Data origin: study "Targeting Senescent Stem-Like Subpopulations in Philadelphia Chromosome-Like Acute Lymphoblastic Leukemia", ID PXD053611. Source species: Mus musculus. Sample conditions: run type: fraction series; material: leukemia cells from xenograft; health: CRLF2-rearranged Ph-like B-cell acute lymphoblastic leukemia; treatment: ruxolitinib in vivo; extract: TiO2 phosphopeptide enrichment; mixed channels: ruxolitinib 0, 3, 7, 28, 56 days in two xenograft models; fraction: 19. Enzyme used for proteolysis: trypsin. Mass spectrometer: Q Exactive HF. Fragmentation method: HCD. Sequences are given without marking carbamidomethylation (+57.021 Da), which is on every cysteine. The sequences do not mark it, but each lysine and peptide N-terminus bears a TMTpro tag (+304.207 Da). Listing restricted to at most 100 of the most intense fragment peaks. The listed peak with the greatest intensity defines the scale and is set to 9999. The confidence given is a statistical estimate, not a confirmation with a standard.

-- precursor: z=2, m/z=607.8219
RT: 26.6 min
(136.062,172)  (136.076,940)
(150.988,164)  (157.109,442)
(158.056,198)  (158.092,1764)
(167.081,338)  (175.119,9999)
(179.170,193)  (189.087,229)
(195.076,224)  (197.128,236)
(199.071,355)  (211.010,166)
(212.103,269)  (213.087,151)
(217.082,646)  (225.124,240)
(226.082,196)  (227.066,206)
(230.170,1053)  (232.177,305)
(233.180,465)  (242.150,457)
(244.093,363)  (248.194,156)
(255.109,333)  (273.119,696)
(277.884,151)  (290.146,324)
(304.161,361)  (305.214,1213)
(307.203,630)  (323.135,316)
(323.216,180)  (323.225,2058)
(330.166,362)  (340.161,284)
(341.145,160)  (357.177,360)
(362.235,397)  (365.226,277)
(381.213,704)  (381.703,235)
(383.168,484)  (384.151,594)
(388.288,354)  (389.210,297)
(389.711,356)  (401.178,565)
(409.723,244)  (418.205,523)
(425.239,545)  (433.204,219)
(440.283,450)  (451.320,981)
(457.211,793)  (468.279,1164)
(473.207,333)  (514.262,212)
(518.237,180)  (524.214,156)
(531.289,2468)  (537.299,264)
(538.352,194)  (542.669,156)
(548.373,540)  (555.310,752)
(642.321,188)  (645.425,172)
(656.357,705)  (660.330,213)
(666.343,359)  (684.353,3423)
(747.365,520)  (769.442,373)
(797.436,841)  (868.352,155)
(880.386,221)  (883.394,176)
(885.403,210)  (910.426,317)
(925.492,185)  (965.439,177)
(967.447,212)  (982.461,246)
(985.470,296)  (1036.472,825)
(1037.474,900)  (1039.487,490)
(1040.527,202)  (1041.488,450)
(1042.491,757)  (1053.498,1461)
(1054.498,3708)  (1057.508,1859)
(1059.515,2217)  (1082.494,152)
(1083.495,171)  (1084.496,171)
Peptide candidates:
1. YSEIQDR [very high]
PTMs: only the fixed ones
Elemental formula: C46[13C]7H84N12[15N]2O18
Monoisotopic mass: 1213.6264 Da
Error: +2.4 ppm
Bond coverage: 6 of 6
From protein: Microtubule-actin cross-linking factor 1, isoforms 6/7 (Macf1, Q69ZZ9)
Protein's organism: Mus musculus
Order not fixed by the main ion series: none
Annotated peaks: 175.12 y1 | 684.35 b3 | 531.29 y4 | 158.09 y1-NH3 | 305.21 whole tag | 468.28 b1 | 136.08 imm(Y) | 797.44 b4 | 555.31 b2 | 656.36 a3 | 273.12 y2-NH3 | 217.08 int(SE) | 401.18 y3-NH3 | 418.21 y3 | 747.37 y6 | 242.15 int(IQ) | 440.28 a1 | 157.11 y1-H2O | 769.44 a4 | 244.09 int(QD) | 330.17 int(SEI) | 357.18 int(IQD) | 666.34 b3-H2O | 199.07 int(SE-H2O) | 290.15 y2 | 537.30 b2-H2O | 189.09 int(SE-CO) | 660.33 y5 | 514.26 y4-NH3 | 1040.53 b6 | 642.32 y5-H2O | 925.49 b5